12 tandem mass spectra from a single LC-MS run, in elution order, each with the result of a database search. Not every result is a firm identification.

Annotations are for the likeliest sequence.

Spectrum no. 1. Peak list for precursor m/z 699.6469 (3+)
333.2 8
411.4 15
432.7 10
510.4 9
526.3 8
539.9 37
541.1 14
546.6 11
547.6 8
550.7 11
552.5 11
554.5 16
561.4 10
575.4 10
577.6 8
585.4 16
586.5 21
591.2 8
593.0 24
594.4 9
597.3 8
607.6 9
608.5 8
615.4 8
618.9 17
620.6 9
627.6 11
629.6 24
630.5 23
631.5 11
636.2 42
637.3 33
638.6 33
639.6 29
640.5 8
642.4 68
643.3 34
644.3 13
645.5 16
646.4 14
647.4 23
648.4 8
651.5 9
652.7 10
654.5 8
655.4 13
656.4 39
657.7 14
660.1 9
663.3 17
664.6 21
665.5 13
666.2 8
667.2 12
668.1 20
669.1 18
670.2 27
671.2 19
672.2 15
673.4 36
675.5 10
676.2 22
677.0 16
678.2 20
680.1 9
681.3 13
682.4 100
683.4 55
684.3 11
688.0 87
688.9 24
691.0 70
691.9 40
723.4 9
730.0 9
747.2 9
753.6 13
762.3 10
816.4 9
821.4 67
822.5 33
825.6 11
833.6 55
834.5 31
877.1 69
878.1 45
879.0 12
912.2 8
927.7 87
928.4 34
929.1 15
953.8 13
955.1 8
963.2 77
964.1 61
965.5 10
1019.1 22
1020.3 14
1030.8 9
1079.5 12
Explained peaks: 333.2: y_3, 561.4: y_5, 821.4: y_7, 539.9: y_9(2+), 753.6: y_12(2+), 833.6: y_13(2+), 877.1: y_14(2+), 927.7: y_15(2+), 963.2: y_16(2+), 642.4: y_16(3+), 762.3: b_7, 510.4: b_9(2+), 638.6: b_11(2+), 825.6: b_14(2+), 822.5: y_7 13C
Ranked matches: {"ATATSC(+57.02)R(+14.02)PC(+57.02)PC(+57.02)PYIDASR": 0.90}

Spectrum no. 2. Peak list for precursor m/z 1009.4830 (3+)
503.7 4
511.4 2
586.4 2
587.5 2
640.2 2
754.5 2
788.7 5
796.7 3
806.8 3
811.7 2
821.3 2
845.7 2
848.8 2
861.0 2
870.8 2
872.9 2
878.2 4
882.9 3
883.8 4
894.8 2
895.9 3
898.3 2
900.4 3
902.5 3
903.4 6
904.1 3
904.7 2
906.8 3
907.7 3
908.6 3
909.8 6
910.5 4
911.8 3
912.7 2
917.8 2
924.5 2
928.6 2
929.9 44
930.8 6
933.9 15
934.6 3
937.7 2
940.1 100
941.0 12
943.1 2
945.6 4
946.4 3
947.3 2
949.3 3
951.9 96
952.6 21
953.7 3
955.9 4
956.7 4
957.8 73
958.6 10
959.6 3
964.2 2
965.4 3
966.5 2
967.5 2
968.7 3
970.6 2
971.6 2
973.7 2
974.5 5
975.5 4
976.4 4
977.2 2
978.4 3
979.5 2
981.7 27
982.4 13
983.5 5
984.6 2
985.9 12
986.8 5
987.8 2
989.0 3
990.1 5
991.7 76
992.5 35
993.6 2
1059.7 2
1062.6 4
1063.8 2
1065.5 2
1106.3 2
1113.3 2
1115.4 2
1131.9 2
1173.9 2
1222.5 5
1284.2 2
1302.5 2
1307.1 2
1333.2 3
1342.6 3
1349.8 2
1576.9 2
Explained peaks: 1115.4: y_9, 929.9: y_16(2+), 978.4: y_17(2+), 985.9: y_26(3+), 1342.6: b_12
Ranked matches: {"AVVSQRLTESPC(+71.04)ALVASQYGWSGNM(+15.99)ER": 0.15, "AVVSQRLTESPC(+71.04)ALVASQYGW(+15.99)SGNMER": 0.10}

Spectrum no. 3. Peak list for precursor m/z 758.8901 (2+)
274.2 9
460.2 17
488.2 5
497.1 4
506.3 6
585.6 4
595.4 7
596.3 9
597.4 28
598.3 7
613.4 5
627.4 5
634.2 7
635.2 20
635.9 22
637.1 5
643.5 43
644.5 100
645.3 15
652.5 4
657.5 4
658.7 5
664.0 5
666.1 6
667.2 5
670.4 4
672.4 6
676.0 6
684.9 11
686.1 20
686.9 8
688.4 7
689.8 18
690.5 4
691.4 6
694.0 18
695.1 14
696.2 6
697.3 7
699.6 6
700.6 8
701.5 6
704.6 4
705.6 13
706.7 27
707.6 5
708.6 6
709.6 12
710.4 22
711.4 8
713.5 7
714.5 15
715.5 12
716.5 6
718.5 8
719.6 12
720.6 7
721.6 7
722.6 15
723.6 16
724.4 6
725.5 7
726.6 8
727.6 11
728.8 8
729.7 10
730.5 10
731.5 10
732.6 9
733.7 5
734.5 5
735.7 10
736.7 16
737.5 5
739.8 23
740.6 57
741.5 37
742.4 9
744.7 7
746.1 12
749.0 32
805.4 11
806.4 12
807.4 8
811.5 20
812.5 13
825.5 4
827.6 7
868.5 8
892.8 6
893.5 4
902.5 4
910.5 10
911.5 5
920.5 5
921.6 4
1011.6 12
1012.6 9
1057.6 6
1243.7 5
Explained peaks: 274.2: y_2, 460.2: y_4, 597.4: y_5, 710.4: y_6, 811.5: y_7, 910.5: y_8, 1011.6: y_9, 644.5: y_11(2+), 723.6: y_13(2+), 920.5: b_9, 1057.6: b_10, 1243.7: b_12, 893.5: y_8-NH3, 488.2: b_5-H2O, 688.4: b_7-H2O, 902.5: b_9-H2O, 598.3: y_5 13C, 711.4: y_6 13C, 812.5: y_7 13C, 911.5: y_8 13C, 1012.6: y_9 13C
Ranked matches: {"AGTP(+15.99)YTVTLHGEVR": 0.70}

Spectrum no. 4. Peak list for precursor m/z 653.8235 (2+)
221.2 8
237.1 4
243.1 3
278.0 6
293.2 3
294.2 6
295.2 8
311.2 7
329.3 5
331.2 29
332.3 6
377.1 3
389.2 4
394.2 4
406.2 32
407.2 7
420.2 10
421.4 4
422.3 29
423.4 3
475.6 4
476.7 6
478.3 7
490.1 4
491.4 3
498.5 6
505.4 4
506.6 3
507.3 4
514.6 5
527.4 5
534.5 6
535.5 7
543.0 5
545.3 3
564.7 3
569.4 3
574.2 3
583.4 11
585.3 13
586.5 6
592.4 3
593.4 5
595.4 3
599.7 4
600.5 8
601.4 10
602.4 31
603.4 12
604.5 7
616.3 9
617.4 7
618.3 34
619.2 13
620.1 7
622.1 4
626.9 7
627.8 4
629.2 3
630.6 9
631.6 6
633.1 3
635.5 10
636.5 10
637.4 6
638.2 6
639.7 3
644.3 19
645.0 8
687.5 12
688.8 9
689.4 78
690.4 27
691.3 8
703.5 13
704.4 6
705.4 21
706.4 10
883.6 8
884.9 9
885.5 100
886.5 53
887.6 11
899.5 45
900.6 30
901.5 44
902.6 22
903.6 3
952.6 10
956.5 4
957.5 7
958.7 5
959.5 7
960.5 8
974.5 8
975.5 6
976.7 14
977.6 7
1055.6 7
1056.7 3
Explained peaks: nothing assigned
Ranked matches: unassigned

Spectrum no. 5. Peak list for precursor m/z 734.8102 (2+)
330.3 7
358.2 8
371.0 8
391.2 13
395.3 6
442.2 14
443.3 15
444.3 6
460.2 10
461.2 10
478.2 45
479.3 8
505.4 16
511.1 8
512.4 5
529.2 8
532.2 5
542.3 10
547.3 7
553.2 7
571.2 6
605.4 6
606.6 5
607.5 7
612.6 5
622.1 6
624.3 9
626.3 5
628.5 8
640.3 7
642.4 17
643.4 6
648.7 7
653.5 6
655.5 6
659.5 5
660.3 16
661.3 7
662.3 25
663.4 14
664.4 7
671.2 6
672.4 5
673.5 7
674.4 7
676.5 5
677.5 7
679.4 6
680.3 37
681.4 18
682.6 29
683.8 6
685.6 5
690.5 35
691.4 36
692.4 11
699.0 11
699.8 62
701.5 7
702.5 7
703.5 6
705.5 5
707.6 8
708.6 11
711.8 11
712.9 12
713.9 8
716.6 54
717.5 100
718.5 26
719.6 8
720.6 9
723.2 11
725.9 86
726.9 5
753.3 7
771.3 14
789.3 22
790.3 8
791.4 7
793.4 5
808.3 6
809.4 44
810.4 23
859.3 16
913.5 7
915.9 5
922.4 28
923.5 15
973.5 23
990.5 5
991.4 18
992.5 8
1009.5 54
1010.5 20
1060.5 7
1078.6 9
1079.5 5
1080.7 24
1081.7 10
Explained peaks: 391.2: y_3, 478.2: y_4, 680.3: y_5, 809.4: y_6, 922.4: y_7, 1009.5: y_8, 505.4: y_8(2+), 1080.7: y_9, 460.2: b_5, 547.3: b_6, 660.3: b_7, 789.3: b_8, 991.4: b_9, 1078.6: b_10, 461.2: y_4-NH3, 662.3: y_5-H2O, 442.2: b_5-H2O, 529.2: b_6-H2O, 642.4: b_7-H2O, 771.3: b_8-H2O, 973.5: b_9-H2O, 1060.5: b_10-H2O, 725.9: prec-H2O(2+), 479.3: y_4 13C, 643.4: b_7-H2O 13C, 661.3: b_7 13C, 663.4: y_5-H2O 13C, 681.4: y_5 13C, 790.3: b_8 13C, 810.4: y_6 13C, 923.5: y_7 13C, 992.5: b_9 13C, 1010.5: y_8 13C, 1079.5: b_10 13C, 1081.7: y_9 13C
Ranked matches: {"DGSEASLEW(+15.99)SSER": 0.90}

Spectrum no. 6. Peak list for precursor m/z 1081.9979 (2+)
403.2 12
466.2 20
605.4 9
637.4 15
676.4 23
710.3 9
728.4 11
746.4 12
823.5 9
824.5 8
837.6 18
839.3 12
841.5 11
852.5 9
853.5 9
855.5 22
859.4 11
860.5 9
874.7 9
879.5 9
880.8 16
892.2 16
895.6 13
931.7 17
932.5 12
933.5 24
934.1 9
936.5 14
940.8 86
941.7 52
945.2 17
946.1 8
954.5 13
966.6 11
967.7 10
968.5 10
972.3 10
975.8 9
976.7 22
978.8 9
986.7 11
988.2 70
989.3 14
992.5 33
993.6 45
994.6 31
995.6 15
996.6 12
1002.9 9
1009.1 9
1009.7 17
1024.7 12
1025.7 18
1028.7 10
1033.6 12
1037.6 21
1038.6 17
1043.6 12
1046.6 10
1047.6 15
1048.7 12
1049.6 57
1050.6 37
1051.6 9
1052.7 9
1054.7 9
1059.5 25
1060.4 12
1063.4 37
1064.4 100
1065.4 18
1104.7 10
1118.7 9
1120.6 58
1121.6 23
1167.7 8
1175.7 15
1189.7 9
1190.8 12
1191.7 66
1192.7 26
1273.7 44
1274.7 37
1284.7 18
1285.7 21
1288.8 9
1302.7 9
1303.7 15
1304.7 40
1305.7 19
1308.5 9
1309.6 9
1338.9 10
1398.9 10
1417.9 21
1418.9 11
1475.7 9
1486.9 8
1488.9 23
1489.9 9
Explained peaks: 605.4: y_5, 676.4: y_6, 839.3: y_7, 992.5: y_8, 1049.6: y_9, 1120.6: y_10, 1191.7: y_11, 1304.7: y_12, 1417.9: y_13, 1488.9: y_14, 837.6: y_16(2+), 746.4: b_8, 859.4: b_9, 1043.6: b_11, 728.4: b_8-H2O, 841.5: b_9-H2O, 954.5: b_10-H2O, 403.2: b_4 or y_3, 1050.6: y_9 13C, 1121.6: y_10 13C, 1192.7: y_11 13C, 1305.7: y_12 13C, 1418.9: y_13 13C, 1489.9: y_14 13C
Ranked matches: {"SADESGQALLAAGH(+15.99)YASDEVR": 0.70}

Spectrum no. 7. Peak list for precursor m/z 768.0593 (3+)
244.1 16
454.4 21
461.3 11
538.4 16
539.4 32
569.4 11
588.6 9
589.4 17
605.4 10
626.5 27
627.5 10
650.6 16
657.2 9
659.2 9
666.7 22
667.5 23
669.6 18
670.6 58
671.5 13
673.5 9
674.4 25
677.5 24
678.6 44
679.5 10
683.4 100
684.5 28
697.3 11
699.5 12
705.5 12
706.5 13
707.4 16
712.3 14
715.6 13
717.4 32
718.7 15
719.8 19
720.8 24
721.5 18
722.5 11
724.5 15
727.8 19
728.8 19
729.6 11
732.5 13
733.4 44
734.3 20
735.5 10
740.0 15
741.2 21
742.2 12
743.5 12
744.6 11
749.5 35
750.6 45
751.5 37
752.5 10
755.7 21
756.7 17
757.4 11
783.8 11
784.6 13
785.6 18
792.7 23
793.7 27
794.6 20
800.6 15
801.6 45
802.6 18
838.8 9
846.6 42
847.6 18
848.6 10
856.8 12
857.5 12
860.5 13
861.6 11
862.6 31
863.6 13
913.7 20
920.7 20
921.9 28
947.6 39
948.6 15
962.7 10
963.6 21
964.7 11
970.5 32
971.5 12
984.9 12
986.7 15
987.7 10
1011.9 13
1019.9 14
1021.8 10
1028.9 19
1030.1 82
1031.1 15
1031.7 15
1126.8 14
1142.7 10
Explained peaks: 454.4: y_4, 569.4: y_5, 626.5: y_6, 683.4: y_7, 846.6: y_8, 947.6: y_9, 659.2: y_13(2+), 793.7: y_16(2+), 857.5: y_17(2+), 1019.9: y_20(2+), 461.3: b_4, 589.4: b_5, 717.4: b_6, 986.7: b_9, 1142.7: b_11, 678.6: b_13(2+), 1030.1: b_20(2+), 757.4: b_7-NH3, 801.6: b_15-H2O(2+), 627.5: y_6 13C, 684.5: y_7 13C, 847.6: y_8 13C, 948.6: y_9 13C, 987.7: b_9 13C
Ranked matches: {"YTPVQQGP(+15.99)VGVNVTYGGDPIPK": 0.50, "YTP(+15.99)VQQGPVGVNVTYGGDPIPK": 0.10}

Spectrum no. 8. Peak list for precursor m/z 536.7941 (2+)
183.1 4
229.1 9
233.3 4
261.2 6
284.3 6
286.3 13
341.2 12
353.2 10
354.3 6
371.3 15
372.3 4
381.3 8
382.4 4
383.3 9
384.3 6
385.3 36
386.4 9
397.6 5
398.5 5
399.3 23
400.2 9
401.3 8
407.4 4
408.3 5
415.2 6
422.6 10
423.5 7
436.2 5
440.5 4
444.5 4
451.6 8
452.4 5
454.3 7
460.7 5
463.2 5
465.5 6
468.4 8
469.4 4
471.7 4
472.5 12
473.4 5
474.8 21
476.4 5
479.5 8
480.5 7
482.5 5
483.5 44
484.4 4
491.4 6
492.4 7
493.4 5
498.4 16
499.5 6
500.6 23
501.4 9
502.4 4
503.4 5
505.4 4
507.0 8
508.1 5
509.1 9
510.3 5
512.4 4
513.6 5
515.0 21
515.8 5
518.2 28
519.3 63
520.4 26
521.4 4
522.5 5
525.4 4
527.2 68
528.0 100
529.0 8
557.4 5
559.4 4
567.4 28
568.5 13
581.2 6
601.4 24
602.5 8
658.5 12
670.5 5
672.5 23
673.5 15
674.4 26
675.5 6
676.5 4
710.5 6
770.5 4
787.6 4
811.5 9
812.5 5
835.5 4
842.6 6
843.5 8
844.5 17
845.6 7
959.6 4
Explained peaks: 401.3: y_3, 674.4: y_5, 787.6: y_6, 844.5: y_7, 959.6: y_8, 229.1: b_2, 286.3: b_3, 399.3: b_4, 559.4: b_5, 672.5: b_6, 383.3: y_3-H2O, 770.5: y_6-NH3, 381.3: b_4-H2O, 371.3: a_4, 528.0: prec-H2O(2+), 675.5: y_5 13C, 845.6: y_7 13C
Ranked matches: {"LDGLC(+57.02)IP(+15.99)LR": 0.60}

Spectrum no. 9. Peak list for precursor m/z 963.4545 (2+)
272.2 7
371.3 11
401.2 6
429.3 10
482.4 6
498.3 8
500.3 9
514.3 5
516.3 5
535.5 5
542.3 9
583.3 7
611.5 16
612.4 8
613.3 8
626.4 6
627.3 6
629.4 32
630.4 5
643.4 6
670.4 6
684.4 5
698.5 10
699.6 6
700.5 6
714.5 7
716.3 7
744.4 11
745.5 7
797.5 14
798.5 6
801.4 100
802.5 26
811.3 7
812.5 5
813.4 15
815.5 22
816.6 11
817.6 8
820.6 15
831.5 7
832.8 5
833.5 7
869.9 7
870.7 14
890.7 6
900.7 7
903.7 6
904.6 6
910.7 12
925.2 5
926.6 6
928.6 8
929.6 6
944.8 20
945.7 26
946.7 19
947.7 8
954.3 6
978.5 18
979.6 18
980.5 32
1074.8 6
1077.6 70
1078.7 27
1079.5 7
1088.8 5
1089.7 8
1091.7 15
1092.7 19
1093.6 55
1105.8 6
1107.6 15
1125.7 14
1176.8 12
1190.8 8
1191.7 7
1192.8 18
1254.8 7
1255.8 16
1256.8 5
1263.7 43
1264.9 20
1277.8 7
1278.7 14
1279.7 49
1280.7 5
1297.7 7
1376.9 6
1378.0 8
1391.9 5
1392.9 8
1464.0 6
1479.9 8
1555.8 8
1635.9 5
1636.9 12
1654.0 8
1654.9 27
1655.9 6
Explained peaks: nothing assigned
Ranked matches: no peptide assigned

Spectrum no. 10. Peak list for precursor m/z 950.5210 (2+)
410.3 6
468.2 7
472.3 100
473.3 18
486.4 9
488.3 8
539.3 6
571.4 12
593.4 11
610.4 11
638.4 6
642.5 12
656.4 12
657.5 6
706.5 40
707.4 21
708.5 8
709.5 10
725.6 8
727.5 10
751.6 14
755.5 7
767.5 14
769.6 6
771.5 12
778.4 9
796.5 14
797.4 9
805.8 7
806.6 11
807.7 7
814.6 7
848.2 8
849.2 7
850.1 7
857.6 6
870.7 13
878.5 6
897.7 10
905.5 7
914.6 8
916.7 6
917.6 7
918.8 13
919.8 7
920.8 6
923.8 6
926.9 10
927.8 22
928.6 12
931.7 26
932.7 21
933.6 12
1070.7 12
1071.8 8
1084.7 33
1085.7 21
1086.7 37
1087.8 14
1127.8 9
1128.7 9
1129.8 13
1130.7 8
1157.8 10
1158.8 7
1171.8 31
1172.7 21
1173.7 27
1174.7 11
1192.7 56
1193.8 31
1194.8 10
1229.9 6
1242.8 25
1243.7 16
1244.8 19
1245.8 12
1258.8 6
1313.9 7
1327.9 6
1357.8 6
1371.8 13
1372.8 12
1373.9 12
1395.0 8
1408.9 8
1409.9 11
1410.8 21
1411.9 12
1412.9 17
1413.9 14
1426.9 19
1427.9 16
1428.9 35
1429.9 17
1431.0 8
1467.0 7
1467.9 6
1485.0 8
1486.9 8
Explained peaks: 472.3: y_4, 571.4: y_5, 642.5: y_6, 755.5: y_7, 1086.7: y_10, 1173.7: y_11, 1244.8: y_12, 1373.9: y_13, 1486.9: y_14, 857.6: y_16(2+), 656.4: b_6, 727.5: b_7, 814.6: b_8, 1258.8: b_12, 1428.9: b_14, 638.4: b_6-H2O, 709.5: b_7-H2O, 796.5: b_8-H2O, 1410.8: b_14-H2O, 473.3: y_4 13C, 657.5: b_6 13C, 1087.8: y_10 13C, 1174.7: y_11 13C, 1245.8: y_12 13C, 1411.9: b_14-H2O 13C, 1429.9: b_14 13C
Ranked matches: {"VSVQLEASP(+15.99)AFLAVPVEK": 0.55}

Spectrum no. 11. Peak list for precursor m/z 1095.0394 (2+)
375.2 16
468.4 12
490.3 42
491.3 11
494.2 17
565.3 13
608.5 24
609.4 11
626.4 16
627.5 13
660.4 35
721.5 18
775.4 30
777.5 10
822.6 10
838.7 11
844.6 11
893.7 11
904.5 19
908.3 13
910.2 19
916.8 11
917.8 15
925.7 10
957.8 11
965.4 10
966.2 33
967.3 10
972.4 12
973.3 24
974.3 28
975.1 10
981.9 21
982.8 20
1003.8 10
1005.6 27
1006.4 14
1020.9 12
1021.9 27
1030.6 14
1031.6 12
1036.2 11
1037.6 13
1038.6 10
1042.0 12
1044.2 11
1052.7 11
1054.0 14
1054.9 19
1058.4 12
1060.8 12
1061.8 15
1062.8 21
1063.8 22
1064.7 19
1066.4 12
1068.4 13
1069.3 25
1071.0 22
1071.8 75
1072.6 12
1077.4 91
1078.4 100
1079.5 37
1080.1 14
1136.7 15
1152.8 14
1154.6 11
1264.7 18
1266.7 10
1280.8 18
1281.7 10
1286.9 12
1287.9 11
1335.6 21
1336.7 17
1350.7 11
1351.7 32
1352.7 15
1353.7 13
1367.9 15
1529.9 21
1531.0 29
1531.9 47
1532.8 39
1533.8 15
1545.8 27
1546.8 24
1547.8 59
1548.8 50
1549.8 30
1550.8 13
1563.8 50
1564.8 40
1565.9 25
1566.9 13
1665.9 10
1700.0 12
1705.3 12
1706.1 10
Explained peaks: 375.2: y_3, 490.3: y_4, 660.4: y_6, 775.4: y_7, 904.5: y_8, 1005.6: y_9, 1351.7: y_12, 1563.8: y_14, 925.7: y_17(2+), 468.4: b_4, 626.4: b_6, 838.7: b_8, 1037.6: b_10, 1529.9: b_14, 1700.0: b_16, 608.5: b_6-H2O, 721.5: b_7-H2O, 491.3: y_4 13C, 1352.7: y_12 13C, 1564.8: y_14 13C
Ranked matches: {"ILLQGTP(+15.99)VAQM(+15.99)TEDAVDAER": 0.70}

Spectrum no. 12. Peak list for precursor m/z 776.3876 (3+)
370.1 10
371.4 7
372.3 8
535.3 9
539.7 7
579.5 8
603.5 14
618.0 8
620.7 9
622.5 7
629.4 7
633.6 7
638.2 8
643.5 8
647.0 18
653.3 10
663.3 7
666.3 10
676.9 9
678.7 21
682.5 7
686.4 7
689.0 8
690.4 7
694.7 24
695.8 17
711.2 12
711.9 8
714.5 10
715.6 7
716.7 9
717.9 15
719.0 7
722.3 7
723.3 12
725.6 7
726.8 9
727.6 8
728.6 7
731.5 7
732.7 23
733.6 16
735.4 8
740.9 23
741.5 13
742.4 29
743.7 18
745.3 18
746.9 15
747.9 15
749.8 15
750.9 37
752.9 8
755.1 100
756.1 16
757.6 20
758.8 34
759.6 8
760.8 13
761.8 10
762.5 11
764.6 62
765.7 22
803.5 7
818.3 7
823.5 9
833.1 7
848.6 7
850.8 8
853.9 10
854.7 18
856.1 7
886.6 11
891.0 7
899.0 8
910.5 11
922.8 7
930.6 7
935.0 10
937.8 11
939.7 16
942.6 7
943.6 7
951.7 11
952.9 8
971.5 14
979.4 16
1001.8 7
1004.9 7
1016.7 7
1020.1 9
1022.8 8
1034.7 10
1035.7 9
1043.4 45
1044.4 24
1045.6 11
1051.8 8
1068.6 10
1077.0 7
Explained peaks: 535.3: y_4, 682.5: y_5, 647.0: y_10(2+), 803.5: y_13(2+), 853.9: y_14(2+), 910.5: y_15(2+), 1043.4: y_18(2+), 722.3: b_7, 823.5: b_15(2+), 1020.1: b_18(2+), 1077.0: b_19(2+)
Ranked matches: {"LQ(+0.98)GAHLTSILSHEEQM(+15.99)FVNR": 0.45, "LQGAHLTSILSHEEQM(+15.99)FVNR via the M+1 peak": 0.20, "LQGAHLTSILSHEEQ(+0.98)M(+15.99)FVNR": 0.05}

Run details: The sample originates from Homo sapiens. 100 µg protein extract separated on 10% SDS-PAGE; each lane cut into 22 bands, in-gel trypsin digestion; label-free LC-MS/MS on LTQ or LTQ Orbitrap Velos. The sample: material: carotid atherosclerotic plaque tissue; clinical group: carotid atherosclerosis; method: SDS-PAGE in-gel tryptic digest, label-free LC-MS/MS; fraction: gel band 1. For digestion, trypsin was used. Fragmentation mode: CID. The fragment scans are low resolution (about ±0.5 m/z).